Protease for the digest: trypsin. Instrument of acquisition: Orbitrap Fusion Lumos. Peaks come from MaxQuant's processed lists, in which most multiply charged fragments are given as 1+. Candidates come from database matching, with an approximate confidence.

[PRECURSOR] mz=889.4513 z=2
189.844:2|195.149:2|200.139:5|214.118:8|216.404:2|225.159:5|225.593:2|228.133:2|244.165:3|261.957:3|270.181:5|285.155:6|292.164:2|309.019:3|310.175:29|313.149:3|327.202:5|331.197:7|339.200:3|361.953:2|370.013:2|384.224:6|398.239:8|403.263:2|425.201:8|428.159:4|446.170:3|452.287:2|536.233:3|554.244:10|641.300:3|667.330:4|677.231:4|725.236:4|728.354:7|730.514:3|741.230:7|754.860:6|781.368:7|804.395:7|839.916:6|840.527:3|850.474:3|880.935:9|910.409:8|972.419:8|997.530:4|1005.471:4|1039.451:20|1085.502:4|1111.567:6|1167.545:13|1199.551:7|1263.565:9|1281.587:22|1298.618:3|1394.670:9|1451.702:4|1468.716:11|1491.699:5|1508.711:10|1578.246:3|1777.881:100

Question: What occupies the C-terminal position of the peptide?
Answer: K (lysine).

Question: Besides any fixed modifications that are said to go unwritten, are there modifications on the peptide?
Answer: No, there is none to report.

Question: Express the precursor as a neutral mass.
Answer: 1776.888 Da, calculated as (m/z − 1.00728) × 2.

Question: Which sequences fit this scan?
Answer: VAVNLNKEENIEDYK [confident, 99%]

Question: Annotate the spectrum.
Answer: int. NL-28 (200.139) | int. VN (214.118) | int. NL (228.133) | b3 (270.181) | int. AVN (285.155) | y2-18 (292.164) | y2 (310.175) | int. VNL (327.202) | b4 (384.224) | int. AVNL (398.239) | y3 (425.201) | y4-18 (536.233) | y4 (554.244) | y10^2 (641.300) | y5 (667.330) | y12^2 (754.860) | y6 (781.368) | y13^2 (804.395) | y14^2 (839.916) | b8-18 (850.474) | parent-17^2 (880.935) | y7 (910.409) | b9 (997.530) | y8 (1039.451) | b10 (1111.567) | y9 (1167.545) | y10-18 (1263.565) | y10 (1281.587) | y11 (1394.670) | b13-17 (1451.702) | b13 (1468.716) | y12-17 (1491.699) | y12 (1508.711) | parent (1777.881)